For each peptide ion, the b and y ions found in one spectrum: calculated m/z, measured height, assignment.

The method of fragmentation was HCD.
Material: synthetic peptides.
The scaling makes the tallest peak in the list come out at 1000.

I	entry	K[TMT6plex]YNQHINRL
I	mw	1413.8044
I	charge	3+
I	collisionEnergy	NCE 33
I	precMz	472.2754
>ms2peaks
(132.102,30) [y1]
(261.168,40) [b2^2+]
(288.203,40) [y2]
(318.189,110) [b3^2+]
(326.698,610) [y5^2+]
(382.219,330) [b4^2+]
(402.246,780) [y3]
(447.749,130) [y7^2+]
(450.748,220) [b5^2+]
(507.290,50) [b6^2+]
(515.330,1000) [y4]
(521.328,840) [b2]
(529.281,50) [y8^2+]
(635.371,580) [b3]
(652.389,980) [y5]
(763.430,590) [b4]
(780.448,210) [y6]
(894.490,110) [y7]
$$$$

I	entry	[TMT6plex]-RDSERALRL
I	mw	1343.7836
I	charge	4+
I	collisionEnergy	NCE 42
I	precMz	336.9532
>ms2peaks
(132.102,100) [y1]
(193.639,260) [b1^2+]
(251.153,670) [b2^2+]
(288.203,1000) [y2]
(291.830,340) [b5^3+]
(294.669,180) [b3^2+]
(314.716,70) [y5^2+]
(315.509,40) [b6^3+]
(359.190,300) [b4^2+]
(386.271,50) [b1]
(401.287,370) [y3]
(422.754,140) [y7^2+]
(437.241,20) [b5^2+]
(472.324,390) [y4]
(472.759,50) [b6^2+]
(480.267,70) [y8^2+]
(529.301,130) [b7^2+]
(717.373,50) [b4]
$$$$

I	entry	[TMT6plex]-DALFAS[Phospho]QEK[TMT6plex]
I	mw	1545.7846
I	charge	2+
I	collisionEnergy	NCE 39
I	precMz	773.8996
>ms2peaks
(345.197,880) [b1]
(376.276,930) [y1]
(416.234,1000) [b2]
(505.318,200) [y2]
(529.318,970) [b3]
(633.377,130) [y3]
(676.387,500) [b4]
(747.424,200) [b5]
$$$$